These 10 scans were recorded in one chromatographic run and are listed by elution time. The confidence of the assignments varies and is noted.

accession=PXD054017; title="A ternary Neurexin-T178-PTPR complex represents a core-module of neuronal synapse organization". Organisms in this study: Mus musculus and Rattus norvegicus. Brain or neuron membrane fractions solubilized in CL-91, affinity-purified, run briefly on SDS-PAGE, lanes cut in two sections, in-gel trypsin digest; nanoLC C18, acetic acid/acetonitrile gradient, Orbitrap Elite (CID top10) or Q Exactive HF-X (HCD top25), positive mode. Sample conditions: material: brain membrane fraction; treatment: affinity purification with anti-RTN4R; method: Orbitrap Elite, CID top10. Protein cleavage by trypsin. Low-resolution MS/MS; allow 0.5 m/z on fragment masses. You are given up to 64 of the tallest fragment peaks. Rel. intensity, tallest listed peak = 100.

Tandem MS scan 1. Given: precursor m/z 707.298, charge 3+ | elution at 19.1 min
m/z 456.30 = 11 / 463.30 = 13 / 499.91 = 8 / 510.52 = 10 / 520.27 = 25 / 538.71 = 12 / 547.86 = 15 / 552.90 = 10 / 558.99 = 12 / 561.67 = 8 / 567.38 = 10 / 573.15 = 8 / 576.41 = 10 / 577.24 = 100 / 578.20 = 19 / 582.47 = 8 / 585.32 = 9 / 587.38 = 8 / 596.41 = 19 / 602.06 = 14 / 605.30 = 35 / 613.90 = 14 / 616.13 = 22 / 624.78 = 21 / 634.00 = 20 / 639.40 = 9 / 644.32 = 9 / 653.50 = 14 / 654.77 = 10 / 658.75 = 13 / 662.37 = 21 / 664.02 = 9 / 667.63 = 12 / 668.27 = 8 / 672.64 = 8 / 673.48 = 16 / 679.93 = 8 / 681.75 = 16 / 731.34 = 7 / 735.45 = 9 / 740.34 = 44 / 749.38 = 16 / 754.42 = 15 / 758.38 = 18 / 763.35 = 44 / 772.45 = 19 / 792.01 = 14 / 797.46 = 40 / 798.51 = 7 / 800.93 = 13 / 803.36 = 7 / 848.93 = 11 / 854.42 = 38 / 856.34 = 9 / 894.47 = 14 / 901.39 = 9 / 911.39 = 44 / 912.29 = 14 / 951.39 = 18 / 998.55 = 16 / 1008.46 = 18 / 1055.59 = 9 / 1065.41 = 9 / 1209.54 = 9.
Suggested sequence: (+27.99)-GSRGGSGGSYGGGGSGGGYGGGSGSR 75%; alternatively GSRGGS(+27.99)GGSYGGGGSGGGYGGGSGSR 5%; alternatively GS(+27.99)RGGSGGSYGGGGSGGGYGGGSGSR 5%; alternatively something else 15%
The peaks do not settle the modification site.
Peak assignments (first sequence): 456.30 (y11^2) | 463.30 (y5) | 499.91 (y12^2) | 520.27 (y6) | 552.90 (b14-H2O^2) | 561.67 (b14^2) | 577.24 (y7) | 578.20 (y7 iso1) | 585.32 (y15^2) | 587.38 (b7) | 596.41 (b15-H2O^2) | 605.30 (b15^2) | 613.90 (y16^2) | 624.78 (b16-H2O^2) | 634.00 (b16^2) | 644.32 (b8) | 662.37 (b17^2) | 731.34 (b9) | 740.34 (y8) | 763.35 (b19-H2O^2) | 772.45 (b19^2) | 792.01 (b20-H2O^2) | 797.46 (y9) | 798.51 (y9 iso1) | 800.93 (b20^2) | 854.42 (y10) | 901.39 (b23^2) | 911.39 (y11) | 912.29 (y11 iso1) | 951.39 (b11) | 998.55 (y12) | 1008.46 (b12) | 1055.59 (y13) | 1065.41 (b13) | 1209.54 (b15)

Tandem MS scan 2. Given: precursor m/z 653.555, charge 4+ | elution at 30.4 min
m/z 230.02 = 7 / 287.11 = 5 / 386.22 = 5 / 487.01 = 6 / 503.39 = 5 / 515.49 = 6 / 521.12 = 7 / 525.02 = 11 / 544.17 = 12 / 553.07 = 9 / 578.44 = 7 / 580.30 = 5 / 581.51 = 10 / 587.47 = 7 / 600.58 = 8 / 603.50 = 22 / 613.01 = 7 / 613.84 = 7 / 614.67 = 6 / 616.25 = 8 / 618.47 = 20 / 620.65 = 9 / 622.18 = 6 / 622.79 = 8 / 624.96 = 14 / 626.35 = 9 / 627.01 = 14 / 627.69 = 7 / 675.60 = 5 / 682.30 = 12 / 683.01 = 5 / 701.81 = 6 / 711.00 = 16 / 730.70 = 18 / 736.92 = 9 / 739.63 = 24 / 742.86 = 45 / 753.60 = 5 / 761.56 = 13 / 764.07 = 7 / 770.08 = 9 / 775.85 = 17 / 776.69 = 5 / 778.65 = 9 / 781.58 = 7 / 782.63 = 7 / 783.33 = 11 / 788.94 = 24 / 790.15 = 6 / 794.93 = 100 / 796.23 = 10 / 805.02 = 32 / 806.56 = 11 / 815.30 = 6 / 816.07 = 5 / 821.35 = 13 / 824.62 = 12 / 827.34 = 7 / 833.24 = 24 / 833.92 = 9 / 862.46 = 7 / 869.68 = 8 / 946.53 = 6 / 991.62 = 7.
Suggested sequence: NDGVK(+57.02)ESSESTNTTIEDEDTKVR 25%; alternatively NDGVKESSESTNTTIE(+57.02)DEDTKVR 20%; alternatively NDGVKE(+57.02)SSESTNTTIEDEDTKVR 15%; alternatively NDGVKESSE(+57.02)STNTTIEDEDTKVR 5%; alternatively something else 35%
The peaks do not settle the modification site.
Peak assignments (first sequence): 230.02 (b2) | 287.11 (b3) | 386.22 (b4) | 503.39 (y4) | 553.07 (y9^2 or b5-H2O) | 618.47 (y5) | 682.30 (b6-H2O) | 711.00 (y12^2) | 742.86 (y19^3) | 761.56 (y13^2) | 775.85 (y20^3) | 794.93 (y21^3) | 805.02 (y14^2) | 833.24 (y22^3) | 862.46 (y7) | 869.68 (y15^2) | 991.62 (y8)

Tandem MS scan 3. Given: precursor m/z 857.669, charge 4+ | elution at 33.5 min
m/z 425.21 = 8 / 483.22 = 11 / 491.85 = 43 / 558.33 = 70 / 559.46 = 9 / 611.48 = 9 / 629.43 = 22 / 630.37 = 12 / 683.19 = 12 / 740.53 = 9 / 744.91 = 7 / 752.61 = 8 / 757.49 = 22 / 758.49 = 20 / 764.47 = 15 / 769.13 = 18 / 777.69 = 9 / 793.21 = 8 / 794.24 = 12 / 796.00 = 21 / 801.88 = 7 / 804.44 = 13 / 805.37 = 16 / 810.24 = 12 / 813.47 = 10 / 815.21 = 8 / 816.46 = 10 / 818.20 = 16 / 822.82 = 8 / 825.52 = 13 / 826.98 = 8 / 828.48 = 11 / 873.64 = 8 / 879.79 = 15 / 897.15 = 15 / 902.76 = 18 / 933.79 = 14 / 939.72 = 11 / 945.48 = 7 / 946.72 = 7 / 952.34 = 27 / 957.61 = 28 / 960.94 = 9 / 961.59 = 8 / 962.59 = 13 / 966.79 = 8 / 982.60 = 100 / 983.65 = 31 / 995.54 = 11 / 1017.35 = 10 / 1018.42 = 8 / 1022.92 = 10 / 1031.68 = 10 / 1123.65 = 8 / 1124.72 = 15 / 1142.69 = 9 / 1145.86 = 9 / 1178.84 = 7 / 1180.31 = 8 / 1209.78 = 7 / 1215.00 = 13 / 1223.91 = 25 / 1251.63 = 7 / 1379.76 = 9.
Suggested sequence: (+27.99)-QPQTQQQQQQQQQQQGLGQQAPQQAPSQAR 35%; alternatively something else 65%
Peak assignments: 483.22 (b4) | 491.85 (y9^2) | 558.33 (y5) | 559.46 (y5 iso1) | 611.48 (b5 or y6-H2O) | 629.43 (y6) | 630.37 (y6 iso1) | 740.53 (y14^2 or y7-NH3) | 757.49 (y7) | 769.13 (y15^2) | 897.15 (y17^2) | 960.94 (y18^2) | 982.60 (y9) | 983.65 (y9 iso1) | 995.54 (b8) | 1031.68 (b17^2) | 1123.65 (b9) | 1223.91 (b21^2) | 1251.63 (b10) | 1379.76 (b11)

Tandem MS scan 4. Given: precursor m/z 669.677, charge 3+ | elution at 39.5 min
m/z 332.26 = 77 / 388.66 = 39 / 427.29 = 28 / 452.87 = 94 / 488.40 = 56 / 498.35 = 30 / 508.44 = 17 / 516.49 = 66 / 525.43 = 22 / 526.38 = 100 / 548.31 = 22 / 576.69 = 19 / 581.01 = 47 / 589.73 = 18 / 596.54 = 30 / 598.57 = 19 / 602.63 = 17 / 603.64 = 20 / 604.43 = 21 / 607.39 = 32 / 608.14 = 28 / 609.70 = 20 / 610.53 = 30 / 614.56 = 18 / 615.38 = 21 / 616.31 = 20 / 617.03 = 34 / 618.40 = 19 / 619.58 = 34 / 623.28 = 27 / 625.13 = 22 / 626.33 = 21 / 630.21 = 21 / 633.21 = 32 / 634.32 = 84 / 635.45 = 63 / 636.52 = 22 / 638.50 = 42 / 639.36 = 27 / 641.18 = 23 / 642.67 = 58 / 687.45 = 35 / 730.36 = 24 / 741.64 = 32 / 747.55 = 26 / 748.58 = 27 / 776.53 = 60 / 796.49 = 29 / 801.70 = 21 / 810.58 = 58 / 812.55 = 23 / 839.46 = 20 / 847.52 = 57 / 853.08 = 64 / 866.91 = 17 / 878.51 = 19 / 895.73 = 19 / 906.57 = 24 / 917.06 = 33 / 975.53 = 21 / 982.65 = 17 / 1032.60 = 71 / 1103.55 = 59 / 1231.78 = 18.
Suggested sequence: (+27.99)-REIVHIQAGQC(+57.02)GNQIGAK 40%; alternatively (+27.99)-REIVHLQAGQC(+57.02)GNQIGAK 40%; alternatively something else 20%
I/L variants: identical fragment masses.
Peak assignments (first sequence): 332.26 (b5^2) | 427.29 (b3) | 452.87 (b7^2) | 488.40 (y9^2 or b8^2) | 516.49 (y5) | 526.38 (b4) | 581.01 (b10^2) | 687.45 (y7) | 741.64 (y14^2) | 776.53 (b6) | 801.70 (b14-H2O^2) | 810.58 (b14^2) | 847.52 (y8) | 866.91 (b15^2) | 895.73 (b16^2) | 975.53 (y9 or b8) | 1032.60 (y10 or b9) | 1103.55 (y11) | 1231.78 (y12)

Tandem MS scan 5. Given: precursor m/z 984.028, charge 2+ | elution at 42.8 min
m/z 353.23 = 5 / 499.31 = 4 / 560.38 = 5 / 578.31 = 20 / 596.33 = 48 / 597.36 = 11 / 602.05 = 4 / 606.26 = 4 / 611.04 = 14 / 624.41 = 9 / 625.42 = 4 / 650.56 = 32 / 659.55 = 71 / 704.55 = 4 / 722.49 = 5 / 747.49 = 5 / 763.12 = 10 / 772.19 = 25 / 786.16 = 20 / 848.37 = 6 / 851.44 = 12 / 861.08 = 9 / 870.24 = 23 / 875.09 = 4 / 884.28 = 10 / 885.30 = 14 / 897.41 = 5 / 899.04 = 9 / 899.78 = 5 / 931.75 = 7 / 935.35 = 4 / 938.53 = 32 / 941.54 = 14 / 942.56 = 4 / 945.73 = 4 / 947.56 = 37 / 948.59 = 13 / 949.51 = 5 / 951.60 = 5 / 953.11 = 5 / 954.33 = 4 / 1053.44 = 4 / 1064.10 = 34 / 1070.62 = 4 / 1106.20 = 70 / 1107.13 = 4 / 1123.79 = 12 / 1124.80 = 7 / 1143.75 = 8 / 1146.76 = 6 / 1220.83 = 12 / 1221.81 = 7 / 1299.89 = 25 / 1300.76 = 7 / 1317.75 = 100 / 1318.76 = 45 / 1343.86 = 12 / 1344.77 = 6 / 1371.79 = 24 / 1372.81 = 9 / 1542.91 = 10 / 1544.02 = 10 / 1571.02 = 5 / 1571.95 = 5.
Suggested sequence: (+27.99)-AEPVPKPPPETTVPPGTPK 60%; alternatively something else 40%
Peak assignments: 499.31 (y5) | 578.31 (y6-H2O) | 596.33 (y6) | 597.36 (y6 iso1) | 611.04 (y12^2) | 650.56 (b6 or y13-H2O^2) | 659.55 (y13^2) | 747.49 (b7) | 763.12 (y15-H2O^2) | 772.19 (y15^2) | 861.08 (y17-H2O^2) | 870.24 (y17^2) | 897.41 (y9) | 941.54 (b9) | 942.56 (b9 iso1) | 1070.62 (b10) | 1123.79 (y11) | 1124.80 (y11 iso1) | 1220.83 (y12) | 1221.81 (y12 iso1) | 1317.75 (y13) | 1318.76 (y13 iso1) | 1371.79 (b13) | 1372.81 (b13 iso1) | 1542.91 (y15) | 1544.02 (y15 iso1)

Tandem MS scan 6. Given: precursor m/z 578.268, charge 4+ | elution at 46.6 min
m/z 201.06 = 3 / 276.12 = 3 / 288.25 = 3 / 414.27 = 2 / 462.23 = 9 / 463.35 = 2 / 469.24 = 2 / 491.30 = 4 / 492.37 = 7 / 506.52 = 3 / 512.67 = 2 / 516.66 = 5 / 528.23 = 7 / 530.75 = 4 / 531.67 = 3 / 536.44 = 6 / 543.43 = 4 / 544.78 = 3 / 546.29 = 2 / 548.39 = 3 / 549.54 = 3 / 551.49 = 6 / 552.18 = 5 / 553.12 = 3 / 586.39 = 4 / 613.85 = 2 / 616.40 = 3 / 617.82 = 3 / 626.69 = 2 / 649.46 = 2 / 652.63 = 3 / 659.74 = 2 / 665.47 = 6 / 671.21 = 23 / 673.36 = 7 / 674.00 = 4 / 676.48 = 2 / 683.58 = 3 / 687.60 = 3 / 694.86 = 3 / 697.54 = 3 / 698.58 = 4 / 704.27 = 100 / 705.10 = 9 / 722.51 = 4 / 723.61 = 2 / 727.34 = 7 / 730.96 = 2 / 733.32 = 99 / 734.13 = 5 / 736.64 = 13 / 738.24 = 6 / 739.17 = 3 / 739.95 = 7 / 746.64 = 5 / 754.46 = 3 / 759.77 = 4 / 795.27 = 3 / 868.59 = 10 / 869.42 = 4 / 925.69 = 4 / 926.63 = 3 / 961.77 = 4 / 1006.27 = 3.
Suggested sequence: ISVC(+57.02)DEDK(+57.02)FGHNEFIGETR 30%; alternatively ISVC(+57.02)DEDKFGH(+57.02)NEFIGETR 20%; alternatively ISVC(+57.02)DE(+57.02)DKFGHNEFIGETR 5%; alternatively ISVC(+57.02)DED(+57.02)KFGHNEFIGETR 5%; alternatively something else 40%
The peaks do not settle the modification site.
Peak assignments (first sequence): 201.06 (b2) | 276.12 (y2) | 462.23 (y4) | 463.35 (y4 iso1) | 671.21 (y16^3) | 704.27 (b6) | 705.10 (b6 iso1) | 722.51 (y6) | 723.61 (y6 iso1) | 733.32 (y18^3) | 868.59 (y14^2 or b14^2)

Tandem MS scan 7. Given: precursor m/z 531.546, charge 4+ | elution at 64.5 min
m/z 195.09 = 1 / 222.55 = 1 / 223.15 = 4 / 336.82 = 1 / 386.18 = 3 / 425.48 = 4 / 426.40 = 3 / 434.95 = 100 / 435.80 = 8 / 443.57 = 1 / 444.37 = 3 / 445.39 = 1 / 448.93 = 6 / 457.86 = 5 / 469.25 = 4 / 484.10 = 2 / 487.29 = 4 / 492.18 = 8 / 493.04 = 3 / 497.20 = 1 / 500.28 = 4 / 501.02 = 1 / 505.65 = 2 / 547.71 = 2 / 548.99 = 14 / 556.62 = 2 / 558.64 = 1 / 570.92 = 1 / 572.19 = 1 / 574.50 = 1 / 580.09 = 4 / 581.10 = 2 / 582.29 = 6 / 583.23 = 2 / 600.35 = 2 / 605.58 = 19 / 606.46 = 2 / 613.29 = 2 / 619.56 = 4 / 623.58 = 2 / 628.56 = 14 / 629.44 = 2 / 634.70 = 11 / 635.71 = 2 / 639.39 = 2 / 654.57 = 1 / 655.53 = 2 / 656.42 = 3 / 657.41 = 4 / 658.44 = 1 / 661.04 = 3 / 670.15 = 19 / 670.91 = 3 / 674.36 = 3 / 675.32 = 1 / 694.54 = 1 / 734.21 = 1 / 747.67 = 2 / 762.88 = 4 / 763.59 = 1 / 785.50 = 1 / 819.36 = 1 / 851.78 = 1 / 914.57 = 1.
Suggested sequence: (+27.99)-GHYTIGKEIIDPVLDRIR 85%; alternatively something else 15%
Peak assignments: 223.15 (b2) | 386.18 (b3) | 434.95 (y7^2) | 444.37 (y3) | 457.86 (b8^2) | 469.25 (b4-H2O) | 487.29 (b4) | 492.18 (y8^2) | 548.99 (y9^2) | 582.29 (b5-H2O) | 583.23 (b5-H2O iso1) | 600.35 (b5) | 605.58 (y10^2) | 628.56 (b11^2) | 634.70 (y16^3) | 639.39 (b6-H2O) | 657.41 (b6) | 658.44 (b6 iso1) | 661.04 (y11-H2O^2) | 670.15 (y11^2)

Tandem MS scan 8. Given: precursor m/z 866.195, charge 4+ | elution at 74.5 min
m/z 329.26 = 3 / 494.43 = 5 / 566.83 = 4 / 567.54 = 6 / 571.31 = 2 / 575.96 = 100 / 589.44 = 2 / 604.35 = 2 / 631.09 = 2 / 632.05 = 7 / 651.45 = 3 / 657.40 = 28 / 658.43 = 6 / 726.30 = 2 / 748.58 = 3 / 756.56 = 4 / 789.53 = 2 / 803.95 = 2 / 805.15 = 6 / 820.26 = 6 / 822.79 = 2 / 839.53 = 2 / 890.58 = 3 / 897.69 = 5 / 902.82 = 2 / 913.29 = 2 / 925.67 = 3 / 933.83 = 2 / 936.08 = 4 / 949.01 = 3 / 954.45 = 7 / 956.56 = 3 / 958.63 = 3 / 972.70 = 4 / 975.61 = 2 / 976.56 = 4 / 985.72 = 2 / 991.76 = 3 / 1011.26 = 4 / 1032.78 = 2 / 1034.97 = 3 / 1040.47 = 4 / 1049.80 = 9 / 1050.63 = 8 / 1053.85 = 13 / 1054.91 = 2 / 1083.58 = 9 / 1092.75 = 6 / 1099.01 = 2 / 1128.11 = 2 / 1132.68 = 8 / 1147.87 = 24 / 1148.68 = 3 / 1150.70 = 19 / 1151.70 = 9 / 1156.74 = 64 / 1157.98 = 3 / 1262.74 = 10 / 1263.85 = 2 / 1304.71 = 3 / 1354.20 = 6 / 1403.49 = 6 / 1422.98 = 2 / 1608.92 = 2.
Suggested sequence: unknown

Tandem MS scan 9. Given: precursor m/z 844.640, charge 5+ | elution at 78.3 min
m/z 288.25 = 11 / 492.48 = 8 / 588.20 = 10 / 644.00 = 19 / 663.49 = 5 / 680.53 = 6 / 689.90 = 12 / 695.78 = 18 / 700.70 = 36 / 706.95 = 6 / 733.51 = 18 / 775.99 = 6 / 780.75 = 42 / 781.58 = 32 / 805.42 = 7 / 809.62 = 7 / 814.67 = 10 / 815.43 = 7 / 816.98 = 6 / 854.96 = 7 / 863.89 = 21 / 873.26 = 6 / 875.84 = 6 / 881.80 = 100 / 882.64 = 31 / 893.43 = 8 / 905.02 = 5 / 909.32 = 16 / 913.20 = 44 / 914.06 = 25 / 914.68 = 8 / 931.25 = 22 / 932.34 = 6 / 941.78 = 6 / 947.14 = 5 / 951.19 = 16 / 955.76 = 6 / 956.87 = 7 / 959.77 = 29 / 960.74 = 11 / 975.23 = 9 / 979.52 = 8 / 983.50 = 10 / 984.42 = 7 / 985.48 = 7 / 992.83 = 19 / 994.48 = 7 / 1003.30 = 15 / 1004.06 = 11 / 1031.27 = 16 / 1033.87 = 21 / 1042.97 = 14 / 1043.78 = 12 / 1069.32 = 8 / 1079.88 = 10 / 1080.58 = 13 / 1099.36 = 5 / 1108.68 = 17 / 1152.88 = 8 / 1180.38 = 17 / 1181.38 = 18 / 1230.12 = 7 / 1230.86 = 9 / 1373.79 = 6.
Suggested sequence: TLKLTTPTYGDLNH(+57.02)LVSATMSGVTTC(+57.02)LRFPGQLNADLR 10%; alternatively (+57.02)-TLKLTTPTYGDLNHLVSATMSGVTTC(+57.02)LRFPGQLNADLR 10%; alternatively TLK(+57.02)LTTPTYGDLNHLVSATMSGVTTC(+57.02)LRFPGQLNADLR 5%; alternatively TLKLTTPTYGD(+57.02)LNHLVSATMSGVTTC(+57.02)LRFPGQLNADLR 5%; alternatively something else 70%
The peaks do not settle the modification site.
Peak assignments (first sequence): 288.25 (y2) | 492.48 (y9^2) | 588.20 (y5) | 644.00 (y11^2 or b12-H2O^2) | 700.70 (y12^2) | 780.75 (y13^2) | 863.89 (b15^2 or y24-H2O^3) | 881.80 (y15^2 or b25-H2O^3) | 913.20 (b16^2) | 931.25 (y16^2) | 959.77 (y17^2) | 983.50 (y9) | 984.42 (y9 iso1) | 1003.30 (y18^2) | 1079.88 (b29^3) | 1180.38 (b22^2)

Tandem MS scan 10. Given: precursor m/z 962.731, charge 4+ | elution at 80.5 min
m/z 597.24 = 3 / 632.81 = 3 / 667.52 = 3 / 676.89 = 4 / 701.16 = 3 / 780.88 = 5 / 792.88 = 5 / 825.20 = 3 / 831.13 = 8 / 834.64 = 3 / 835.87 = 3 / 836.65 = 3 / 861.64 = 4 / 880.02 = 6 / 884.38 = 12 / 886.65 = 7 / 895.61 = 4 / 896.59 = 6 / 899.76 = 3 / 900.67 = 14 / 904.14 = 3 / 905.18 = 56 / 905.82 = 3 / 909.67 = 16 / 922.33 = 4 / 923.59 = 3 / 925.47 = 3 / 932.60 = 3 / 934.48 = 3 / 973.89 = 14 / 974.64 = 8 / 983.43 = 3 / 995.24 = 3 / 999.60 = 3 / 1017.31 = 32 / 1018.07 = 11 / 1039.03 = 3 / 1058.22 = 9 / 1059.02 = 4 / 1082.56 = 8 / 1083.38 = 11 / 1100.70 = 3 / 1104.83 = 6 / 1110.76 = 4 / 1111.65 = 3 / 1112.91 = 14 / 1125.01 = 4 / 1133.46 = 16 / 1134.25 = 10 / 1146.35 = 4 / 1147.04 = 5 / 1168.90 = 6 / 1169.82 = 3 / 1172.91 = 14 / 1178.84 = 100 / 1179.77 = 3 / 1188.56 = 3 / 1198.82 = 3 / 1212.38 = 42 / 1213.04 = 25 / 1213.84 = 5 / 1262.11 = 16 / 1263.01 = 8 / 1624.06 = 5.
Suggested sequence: LTTPTYGDLNHLVSATMSGVT(+27.99)TC(+57.02)LRFPGQLNADLR 60%; alternatively LTTPTYGDLNHLVSATMSGVTT(+27.99)C(+57.02)LRFPGQLNADLR 20%; alternatively LTTPTYGDLNHLVSATMS(+27.99)GVTTC(+57.02)LRFPGQLNADLR 5%
The peaks do not settle the modification site.
Peak assignments (first sequence): 973.89 (y17^2) | 983.43 (y9) | 1017.31 (y18^2) | 1058.22 (y29^3) | 1082.56 (y19^2) | 1133.46 (y20^2) | 1212.38 (y22^2) | 1262.11 (y23^2)